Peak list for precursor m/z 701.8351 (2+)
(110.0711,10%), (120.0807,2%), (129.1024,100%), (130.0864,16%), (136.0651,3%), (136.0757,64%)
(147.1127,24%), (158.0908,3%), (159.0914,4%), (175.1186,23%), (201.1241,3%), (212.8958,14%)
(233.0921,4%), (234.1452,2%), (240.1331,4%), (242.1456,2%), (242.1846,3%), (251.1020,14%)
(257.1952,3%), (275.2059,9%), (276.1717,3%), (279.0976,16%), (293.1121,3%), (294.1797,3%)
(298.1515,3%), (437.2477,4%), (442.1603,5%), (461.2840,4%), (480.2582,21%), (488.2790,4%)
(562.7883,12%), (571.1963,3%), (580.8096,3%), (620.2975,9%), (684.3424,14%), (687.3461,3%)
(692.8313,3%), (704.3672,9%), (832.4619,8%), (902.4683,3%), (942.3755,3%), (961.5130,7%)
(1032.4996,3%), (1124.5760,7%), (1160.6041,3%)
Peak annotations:
147.11: y1
275.21: y2
461.28: y3
704.37: y5
832.46: y6
961.51: y7
1124.58: y8
562.79: y8^2+
620.30: y9^2+
279.10: b2
442.16: b3
571.20: b4
942.38: b7
129.10: y1-H2O
130.09: y1-NH3
257.20: y2-H2O
687.35: y5-NH3
251.10: a2
692.83: parent-H2O^2+
293.11: int. YE
136.08: imm(Y)
159.09: imm(W)
Rank 1: YDYEKNEWKK (confidence 99%)
PTMs: none | Elemental formula: C65H91N15O20 | Cleavages seen: 8 of 9 | Protein match: Cytochrome c oxidase subunit 4 (DPMN_175870, A0A9D4E7E2) | Species: Dreissena polymorpha | Neutral mass: 1401.656 Da | Order not fixed by the main ion series: N6-E7

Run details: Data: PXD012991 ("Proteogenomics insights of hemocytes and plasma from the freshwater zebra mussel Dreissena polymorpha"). The sample was sourced from Dreissena polymorpha. Proteins were digested with trypsin. Instrument = Q Exactive.